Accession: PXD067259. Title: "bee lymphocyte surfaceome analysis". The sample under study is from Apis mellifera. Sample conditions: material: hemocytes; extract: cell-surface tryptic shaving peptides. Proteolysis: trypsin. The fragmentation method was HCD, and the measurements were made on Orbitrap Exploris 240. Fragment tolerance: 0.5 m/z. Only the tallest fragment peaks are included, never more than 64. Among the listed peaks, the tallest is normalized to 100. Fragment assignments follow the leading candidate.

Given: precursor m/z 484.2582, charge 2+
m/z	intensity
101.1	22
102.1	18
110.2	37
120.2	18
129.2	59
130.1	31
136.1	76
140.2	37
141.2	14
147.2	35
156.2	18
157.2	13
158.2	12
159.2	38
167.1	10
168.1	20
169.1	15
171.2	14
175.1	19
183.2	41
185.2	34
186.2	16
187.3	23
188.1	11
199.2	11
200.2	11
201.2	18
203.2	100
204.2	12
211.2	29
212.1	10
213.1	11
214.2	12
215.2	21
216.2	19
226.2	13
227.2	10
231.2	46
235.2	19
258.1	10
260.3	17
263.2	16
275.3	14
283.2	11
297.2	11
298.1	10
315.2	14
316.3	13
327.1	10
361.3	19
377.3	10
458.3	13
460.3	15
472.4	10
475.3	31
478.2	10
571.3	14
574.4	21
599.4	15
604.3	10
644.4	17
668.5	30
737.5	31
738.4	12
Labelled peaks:
- 147.2: y(1) +K
- 260.3: y(2) +L
- 361.3: y(3) +T
- 574.4: y(5) +VN
- 737.5: y(6) +Y
- 231.2: b(2) +TE
- 129.2: y(1)-H2O
- 213.1: b(2)-H2O
- 203.2: a(2)
- 136.1: Imm-Y
- 738.4: y(6) isotope
Top hit: TEYVNTLK, 99%
Mods: none
Molecular formula: C43H70N10O15
Mass error: -0.4 ppm
Bond coverage: 5 of 7
Source protein: Small ribosomal subunit protein bS6m (551584, A0A7M7RC65)
Taxon: Apis mellifera
Measured neutral mass: 966.502 Da
Residues whose order the peaks leave open: T1-E2, V4-N5